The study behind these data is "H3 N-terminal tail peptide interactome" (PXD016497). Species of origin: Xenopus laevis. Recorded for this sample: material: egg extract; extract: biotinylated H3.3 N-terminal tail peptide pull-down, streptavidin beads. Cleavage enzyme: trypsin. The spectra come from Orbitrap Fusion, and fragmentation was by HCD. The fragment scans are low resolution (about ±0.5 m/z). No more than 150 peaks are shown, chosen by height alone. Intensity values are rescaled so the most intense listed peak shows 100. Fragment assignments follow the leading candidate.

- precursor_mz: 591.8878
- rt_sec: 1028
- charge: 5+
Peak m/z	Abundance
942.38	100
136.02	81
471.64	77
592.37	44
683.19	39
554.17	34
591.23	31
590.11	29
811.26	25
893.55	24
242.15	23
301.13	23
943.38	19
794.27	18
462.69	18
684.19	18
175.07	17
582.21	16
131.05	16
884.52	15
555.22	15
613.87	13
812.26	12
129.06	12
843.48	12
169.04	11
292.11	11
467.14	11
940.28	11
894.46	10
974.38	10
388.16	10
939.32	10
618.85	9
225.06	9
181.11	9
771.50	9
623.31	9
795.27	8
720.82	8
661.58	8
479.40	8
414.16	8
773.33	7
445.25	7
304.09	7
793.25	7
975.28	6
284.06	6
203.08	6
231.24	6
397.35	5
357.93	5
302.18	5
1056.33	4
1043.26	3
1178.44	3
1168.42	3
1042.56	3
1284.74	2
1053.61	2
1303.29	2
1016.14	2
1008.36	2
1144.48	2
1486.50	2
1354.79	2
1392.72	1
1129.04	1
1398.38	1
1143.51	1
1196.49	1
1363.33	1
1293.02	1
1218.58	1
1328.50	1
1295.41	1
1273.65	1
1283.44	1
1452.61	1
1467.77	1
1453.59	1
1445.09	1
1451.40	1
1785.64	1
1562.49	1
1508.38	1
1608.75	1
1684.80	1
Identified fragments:
m/z 175.07: y1 +R
m/z 304.09: y2 +E
m/z 467.14: y3 +Y
m/z 554.17: y4 +S
m/z 683.19: y5 +E
m/z 811.26: y6 +Q
m/z 974.38: y7 +Y
m/z 1178.44: y21(2+)
m/z 1143.51: b11
m/z 893.55: b17(2+)
m/z 942.38: b18(2+) +P
m/z 661.58: b19(3+) +V
m/z 793.25: y6-H2O
m/z 1056.33: y8-NH3
m/z 284.06: b2-NH3
m/z 884.52: b17-H2O(2+)
m/z 301.13: b2 or b5(2+)
m/z 794.27: y13(2+) or y6-NH3
m/z 136.02: imm. Y
m/z 555.22: y4 13C
m/z 684.19: y5 13C
m/z 812.26: y6 13C
m/z 975.28: y7 13C
Assignment: YHGDKVATIGTKPDSNTPVYQESYER
P(correct): 0.99
Alternative assignments: -
Chemical formula: C129H195N35O45
Share of listed intensity explained: 47%
Backbone bonds with an ion: 11 of 25
Order not shown by the fragments: Y1-K5, V6-T11, K12-T17